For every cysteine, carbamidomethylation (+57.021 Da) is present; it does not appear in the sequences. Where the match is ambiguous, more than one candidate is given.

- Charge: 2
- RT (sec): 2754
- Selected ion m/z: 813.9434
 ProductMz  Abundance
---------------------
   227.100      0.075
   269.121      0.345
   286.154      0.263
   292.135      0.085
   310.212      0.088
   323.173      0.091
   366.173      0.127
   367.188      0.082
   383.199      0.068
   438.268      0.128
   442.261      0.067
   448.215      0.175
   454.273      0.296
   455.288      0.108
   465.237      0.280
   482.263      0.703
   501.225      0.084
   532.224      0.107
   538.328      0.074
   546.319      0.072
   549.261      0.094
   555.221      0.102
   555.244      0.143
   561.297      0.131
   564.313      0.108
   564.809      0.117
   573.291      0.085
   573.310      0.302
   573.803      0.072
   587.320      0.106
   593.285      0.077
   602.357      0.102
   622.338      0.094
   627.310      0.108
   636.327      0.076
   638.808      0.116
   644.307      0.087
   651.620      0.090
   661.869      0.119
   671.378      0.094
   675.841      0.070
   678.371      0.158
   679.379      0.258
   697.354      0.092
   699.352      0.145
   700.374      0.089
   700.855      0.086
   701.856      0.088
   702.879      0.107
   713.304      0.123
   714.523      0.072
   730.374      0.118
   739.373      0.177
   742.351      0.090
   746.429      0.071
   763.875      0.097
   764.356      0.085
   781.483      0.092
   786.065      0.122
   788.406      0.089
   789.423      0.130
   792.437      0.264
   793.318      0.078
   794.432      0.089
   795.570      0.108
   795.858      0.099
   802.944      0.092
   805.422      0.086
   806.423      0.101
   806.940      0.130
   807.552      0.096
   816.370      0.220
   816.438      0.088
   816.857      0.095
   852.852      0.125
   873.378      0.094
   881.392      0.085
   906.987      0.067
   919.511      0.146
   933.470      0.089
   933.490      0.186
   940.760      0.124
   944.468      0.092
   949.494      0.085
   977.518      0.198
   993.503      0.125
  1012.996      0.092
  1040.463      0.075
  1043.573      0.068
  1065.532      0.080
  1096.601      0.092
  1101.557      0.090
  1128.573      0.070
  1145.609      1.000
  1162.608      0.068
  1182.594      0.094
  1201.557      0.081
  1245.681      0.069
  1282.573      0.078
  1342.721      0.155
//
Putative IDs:
1. K[Carbamyl]NPVPELQPASYLK 0.25
Annotation: 269.121 (b2-NH3) | 286.154 (b2) | 366.173 (b3-NH3) | 383.199 (b3) | 454.273 (a4) | 465.237 (b4-NH3) | 482.263 (b4) | 561.297 (b5-H2O) | 573.310 (y10 2+) | 636.327 (internal-PELQPA) | 671.378 (y12 2+) | 675.841 (b12-NH3 2+) | 678.371 (y6) | 788.406 (y7-H2O) | 789.423 (y7-NH3) | 805.422 (precursor-NH3 2+) | 806.423 (y7) | 919.511 (y8) | 949.494 (b8) | 1128.573 (y10-NH3) | 1145.609 (y10)

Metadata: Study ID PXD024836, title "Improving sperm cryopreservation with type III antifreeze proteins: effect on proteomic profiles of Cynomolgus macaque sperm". Digestion protease: trypsin. Analysis was carried out on timsTOF Pro.